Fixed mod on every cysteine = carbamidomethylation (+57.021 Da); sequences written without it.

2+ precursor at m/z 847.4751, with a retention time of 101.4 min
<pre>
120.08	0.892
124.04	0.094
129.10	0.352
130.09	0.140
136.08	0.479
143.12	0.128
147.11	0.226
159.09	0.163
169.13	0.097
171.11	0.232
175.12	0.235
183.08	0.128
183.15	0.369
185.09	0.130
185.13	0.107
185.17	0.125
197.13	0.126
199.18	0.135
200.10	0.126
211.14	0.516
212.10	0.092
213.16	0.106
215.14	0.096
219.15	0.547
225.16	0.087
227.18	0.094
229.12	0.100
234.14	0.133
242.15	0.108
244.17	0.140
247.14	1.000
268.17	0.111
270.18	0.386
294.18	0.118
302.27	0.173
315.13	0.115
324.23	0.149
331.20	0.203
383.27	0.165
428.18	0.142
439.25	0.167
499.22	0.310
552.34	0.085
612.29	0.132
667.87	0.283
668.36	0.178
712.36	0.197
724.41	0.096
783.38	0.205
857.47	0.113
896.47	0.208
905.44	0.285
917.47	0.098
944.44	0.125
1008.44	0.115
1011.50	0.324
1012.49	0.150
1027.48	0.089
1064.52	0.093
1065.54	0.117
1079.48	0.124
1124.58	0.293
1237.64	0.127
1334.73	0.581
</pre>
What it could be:
1) VFLPLIDLATSTEFK | confident, 99%
Chemical formula: C81H128N16O23; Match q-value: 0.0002; From protein: NF-X1 finger and helicase domain protein, putative (Esi_0011_0190, D8LCR9); Protein positions: 113-127; Protein's organism: Ectocarpus siliculosus
Labelled peaks:
y1	147.11
y2	294.18
y6	712.36
y7	783.38
y8	896.47
y9	1011.50
y10	1124.58
y12	1334.73
y12 2+	667.87
y13 2+	724.41
b2	247.14
y1-H2O	129.10
y1-NH3	130.09
a2	219.15
internal-LPL	324.23
internal-PLID	439.25
internal-PLIDL	552.34
imm F	120.08

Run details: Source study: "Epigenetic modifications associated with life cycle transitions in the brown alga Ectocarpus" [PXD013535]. Source species: Ectocarpus siliculosus. Sample details: strain: Ec32; material: histones from isolated nuclei; extract: acid-extracted histones, SDS-PAGE gel band, protease digest. The digest was prepared with trypsin. Instrument used: Q Exactive HF-X. Fragmentation used: HCD.